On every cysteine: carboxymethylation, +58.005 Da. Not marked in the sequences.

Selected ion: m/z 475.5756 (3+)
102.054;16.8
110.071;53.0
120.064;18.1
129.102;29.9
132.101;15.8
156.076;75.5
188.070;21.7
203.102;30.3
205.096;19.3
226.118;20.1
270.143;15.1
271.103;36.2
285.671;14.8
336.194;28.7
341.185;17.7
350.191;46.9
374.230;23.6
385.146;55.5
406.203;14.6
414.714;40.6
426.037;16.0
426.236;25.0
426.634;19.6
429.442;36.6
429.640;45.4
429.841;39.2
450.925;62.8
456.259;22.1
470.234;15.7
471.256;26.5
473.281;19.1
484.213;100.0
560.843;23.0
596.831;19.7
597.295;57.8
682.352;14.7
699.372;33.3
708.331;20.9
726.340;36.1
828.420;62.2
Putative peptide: KRTSPEELVNDH (confidence 99%)
Elemental formula: C59H97N19O22
Theoretical neutral mass: 1423.7056 Da
Precursor error: -0.4 ppm
Intensity explained: 59%
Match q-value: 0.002
Peptide ends: one end was not made by the enzyme
Stretches of unproven order: K1-S4
What each peak is: y1 +H 156.076; y2 +D 271.103; y3 +N 385.146; y4 +V 484.213; y5 +L 597.295; y6 +E 726.340; b4 473.281; b5^2 +P 285.671; b6 +E 699.372; b6^2 350.191; b7 +E 828.420; b7^2 414.714; b8^2 +L 471.256; y6-H2O 708.331; b4-NH3 456.259; b6-NH3 682.352; b6-H2O^2 341.185; b7-NH3^2 406.203; E immonium 102.054; H immonium 110.071

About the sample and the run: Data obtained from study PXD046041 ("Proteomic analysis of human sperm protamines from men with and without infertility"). Sampled organism(s): Homo sapiens. Recorded for this sample: material: sperm; extract: acid-extracted protamines, gel bands of protamine 1 and 2. Proteins were cut into peptides with chymotrypsin. Data acquired on Orbitrap Fusion Lumos.